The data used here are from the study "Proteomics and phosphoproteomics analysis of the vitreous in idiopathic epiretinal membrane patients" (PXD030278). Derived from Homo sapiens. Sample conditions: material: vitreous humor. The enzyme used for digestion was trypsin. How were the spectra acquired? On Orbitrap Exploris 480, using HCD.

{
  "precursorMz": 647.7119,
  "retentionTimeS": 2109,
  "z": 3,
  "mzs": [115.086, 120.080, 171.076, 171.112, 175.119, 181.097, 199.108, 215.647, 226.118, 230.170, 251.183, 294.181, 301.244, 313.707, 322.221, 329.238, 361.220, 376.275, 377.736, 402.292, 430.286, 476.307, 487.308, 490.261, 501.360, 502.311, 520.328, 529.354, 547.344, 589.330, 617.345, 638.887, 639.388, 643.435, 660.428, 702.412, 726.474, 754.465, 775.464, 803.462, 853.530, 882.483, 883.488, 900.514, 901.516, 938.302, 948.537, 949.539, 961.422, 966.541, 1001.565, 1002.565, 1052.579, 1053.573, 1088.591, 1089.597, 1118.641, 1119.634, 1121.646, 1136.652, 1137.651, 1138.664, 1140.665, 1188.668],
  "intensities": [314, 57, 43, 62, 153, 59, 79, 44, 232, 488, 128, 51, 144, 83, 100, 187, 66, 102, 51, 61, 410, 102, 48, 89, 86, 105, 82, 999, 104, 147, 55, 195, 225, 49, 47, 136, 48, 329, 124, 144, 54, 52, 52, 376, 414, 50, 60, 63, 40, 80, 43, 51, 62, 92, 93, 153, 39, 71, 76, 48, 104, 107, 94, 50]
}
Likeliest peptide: (tmt)-K(lac)VPQVSTPTLVEVSR (0.75)
Peak assignments: 171.11 (internal TP-CO); 175.12 (y1); 181.10 (internal TP-H2O); 199.11 (internal TP); 215.65 (b1 2+); 226.12 (internal PQ); 230.17 (whole tag); 313.71 (b3 2+); 361.22 (y3); 377.74 (b4 2+); 402.29 (a1); 430.29 (b1); 490.26 (y4); 501.36 (a2); 529.35 (b2); 589.33 (y5); 702.41 (y6); 726.47 (a4); 754.47 (b4); 803.46 (y7); 853.53 (b5); 883.49 (y8-NH3); 900.51 (y8); 901.52 (y8 isotope); 1001.57 (y9); 1002.57 (y9 isotope); 1088.59 (y10); 1121.65 (b8-NH3); 1138.66 (b8)